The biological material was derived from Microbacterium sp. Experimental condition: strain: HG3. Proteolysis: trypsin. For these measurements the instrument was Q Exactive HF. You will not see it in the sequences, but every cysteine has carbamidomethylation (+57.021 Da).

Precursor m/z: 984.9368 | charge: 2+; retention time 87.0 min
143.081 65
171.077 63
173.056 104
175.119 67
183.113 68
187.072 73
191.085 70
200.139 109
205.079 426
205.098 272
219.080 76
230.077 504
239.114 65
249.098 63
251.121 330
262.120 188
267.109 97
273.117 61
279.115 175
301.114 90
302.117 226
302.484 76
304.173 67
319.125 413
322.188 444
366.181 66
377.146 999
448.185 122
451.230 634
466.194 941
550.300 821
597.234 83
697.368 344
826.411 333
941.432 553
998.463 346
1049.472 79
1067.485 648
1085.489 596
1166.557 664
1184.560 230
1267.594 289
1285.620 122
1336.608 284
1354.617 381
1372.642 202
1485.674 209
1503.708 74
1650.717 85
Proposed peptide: AIHEVFEDGSVTSMFGGDA
Confidence: very strong
Chemical formula: C85H125N21O31S
Calculated mass: 1967.8571 Da
Error: +1.0 ppm
Cleavages seen: 14 of 18
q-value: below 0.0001
Fragment ions:
173.056 → DG internal
187.072 → y2-H2O+
191.085 → SM-CO internal
205.079 → y2+
205.098 → FG internal
219.080 → SM internal
230.077 → GGD internal
239.114 → HE-CO internal
249.098 → HE-H2O internal
251.121 → MF-CO internal
262.120 → FGG internal
267.109 → HE internal
279.115 → MF internal
301.114 → y4-H2O+
304.173 → b3-H2O+
319.125 → y4+
322.188 → b3+
366.181 → HEV internal
377.146 → FGGD internal
448.185 → y5-H2O+
451.230 → b4+
466.194 → y5+
550.300 → b5+
597.234 → y6+
697.368 → b6+
826.411 → b7+
941.432 → b8+
998.463 → b9+
1067.485 → b10-H2O+
1085.489 → b10+
1166.557 → b11-H2O+
1184.560 → b11+
1267.594 → b12-H2O+
1285.620 → b12+
1354.617 → b13-H2O+
1372.642 → b13+
1485.674 → b14-H2O+